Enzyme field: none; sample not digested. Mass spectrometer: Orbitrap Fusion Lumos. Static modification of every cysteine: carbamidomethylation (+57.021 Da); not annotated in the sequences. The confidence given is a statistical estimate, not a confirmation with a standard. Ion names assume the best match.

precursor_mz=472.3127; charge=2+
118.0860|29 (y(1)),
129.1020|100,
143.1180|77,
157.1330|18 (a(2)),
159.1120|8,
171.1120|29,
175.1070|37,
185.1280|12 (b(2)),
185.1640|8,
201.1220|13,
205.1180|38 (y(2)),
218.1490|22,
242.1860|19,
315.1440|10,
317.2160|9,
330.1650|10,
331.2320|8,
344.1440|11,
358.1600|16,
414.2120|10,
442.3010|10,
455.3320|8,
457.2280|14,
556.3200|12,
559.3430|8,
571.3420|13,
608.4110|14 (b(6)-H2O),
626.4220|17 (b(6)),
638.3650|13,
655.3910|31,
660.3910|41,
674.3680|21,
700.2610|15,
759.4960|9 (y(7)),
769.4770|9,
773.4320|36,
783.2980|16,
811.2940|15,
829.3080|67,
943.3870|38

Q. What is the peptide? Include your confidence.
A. ALLKSLISV [98%]

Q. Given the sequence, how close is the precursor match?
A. Computed m/z 472.3130, giving -0.6 ppm error.

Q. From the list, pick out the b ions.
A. b2 and b6.

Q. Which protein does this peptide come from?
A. CDP-diacylglycerol--inositol 3-phosphatidyltransferase (CDIPT, O14735, Homo sapiens), residues 183 to 191.